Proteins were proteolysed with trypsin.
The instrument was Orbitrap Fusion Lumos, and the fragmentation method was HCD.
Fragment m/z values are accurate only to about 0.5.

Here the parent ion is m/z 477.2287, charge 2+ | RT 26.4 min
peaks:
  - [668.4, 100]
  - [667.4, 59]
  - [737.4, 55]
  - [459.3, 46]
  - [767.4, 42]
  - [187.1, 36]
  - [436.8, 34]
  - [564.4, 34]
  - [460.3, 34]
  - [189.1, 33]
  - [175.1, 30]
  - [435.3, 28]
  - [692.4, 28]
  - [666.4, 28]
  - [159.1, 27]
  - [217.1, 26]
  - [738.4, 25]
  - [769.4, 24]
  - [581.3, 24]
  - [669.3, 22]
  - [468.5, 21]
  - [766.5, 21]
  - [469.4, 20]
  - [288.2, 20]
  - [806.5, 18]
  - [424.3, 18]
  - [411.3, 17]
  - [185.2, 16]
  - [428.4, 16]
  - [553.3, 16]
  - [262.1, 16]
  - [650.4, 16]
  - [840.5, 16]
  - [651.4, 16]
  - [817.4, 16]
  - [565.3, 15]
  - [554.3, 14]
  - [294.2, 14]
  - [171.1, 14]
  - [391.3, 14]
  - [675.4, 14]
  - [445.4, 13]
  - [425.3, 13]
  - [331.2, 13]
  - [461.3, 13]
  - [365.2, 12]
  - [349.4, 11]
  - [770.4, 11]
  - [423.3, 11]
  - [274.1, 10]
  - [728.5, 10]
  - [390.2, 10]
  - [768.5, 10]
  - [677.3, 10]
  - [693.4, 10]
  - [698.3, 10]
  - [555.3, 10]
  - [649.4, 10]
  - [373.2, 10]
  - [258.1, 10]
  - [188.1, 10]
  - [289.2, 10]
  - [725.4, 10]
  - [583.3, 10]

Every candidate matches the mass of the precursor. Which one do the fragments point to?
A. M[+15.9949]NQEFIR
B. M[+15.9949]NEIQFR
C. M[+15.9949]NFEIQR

A, namely M[+15.9949]NQEFIR. Compare the matched b and y ions: 9 for A, 5 for B and 5 for C.

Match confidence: 99%
Fragment matches:
175.1	y1+
262.1	b2+
288.2	y2+
373.2	b3-NH3+
390.2	b3+
435.3	y3+
468.5	prec-H2O++
564.4	y4+
565.3	y4+ isotope
666.4	b5+
675.4	y5-NH3+
692.4	y5+
693.4	y5+ isotope
806.5	y6+